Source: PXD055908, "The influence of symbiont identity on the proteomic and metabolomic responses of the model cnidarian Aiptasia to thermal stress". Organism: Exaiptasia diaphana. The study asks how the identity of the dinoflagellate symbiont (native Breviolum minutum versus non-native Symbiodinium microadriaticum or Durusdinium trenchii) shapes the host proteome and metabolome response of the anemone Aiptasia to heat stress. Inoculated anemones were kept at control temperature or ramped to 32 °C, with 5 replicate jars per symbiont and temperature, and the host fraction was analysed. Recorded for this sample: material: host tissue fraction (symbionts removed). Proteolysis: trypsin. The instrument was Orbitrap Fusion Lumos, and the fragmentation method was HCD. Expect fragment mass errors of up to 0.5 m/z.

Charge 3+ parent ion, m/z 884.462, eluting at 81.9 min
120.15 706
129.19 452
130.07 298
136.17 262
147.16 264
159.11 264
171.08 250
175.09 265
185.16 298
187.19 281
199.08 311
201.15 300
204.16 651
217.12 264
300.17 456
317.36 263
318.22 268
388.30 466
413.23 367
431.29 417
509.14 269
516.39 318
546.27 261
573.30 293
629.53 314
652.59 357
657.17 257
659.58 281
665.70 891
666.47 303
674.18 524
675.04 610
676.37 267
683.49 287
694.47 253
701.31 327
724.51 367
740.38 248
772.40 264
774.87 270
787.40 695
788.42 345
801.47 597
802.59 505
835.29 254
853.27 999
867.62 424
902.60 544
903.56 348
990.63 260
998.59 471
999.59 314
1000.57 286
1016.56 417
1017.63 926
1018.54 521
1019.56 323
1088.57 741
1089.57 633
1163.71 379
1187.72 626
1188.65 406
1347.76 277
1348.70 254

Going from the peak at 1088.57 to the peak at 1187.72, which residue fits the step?
The separation is 99.15, consistent with valine (V) at residue mass 99.07.

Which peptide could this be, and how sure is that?
1. (ac)-SSTLDQLKTFTTVVADTGDIQAIGK (99%)

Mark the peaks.
m/z 1017.63: y10
m/z 1088.57: y11
m/z 120.15: F immonium
m/z 787.40: b7
m/z 204.16: y2
m/z 1089.57: y11 iso1
m/z 1187.72: y12
m/z 801.47: y8
m/z 902.60: y9
m/z 1018.54: y10 iso1
m/z 998.59: b9-H2O
m/z 388.30: y4
m/z 300.17: b3-H2O
m/z 129.19: y1-H2O
m/z 1016.56: b9
m/z 431.29: b4
m/z 1188.65: y12 iso1
m/z 1163.71: b10
m/z 413.23: b4-H2O
m/z 903.56: y9 iso1
m/z 788.42: b7 iso1
m/z 516.39: y5
m/z 999.59: b9-H2O iso1
m/z 629.53: y6
m/z 199.08: b2-H2O
m/z 683.49: b12²⁺
m/z 187.19: y2-NH3
m/z 1347.76: b12-H2O
m/z 509.14: b9²⁺ or y10²⁺
m/z 318.22: b3
m/z 217.12: b2
m/z 147.16: y1
m/z 159.11: y3²⁺
m/z 317.36: y3
m/z 546.27: b5
m/z 1348.70: b12-H2O iso1
m/z 694.47: y14²⁺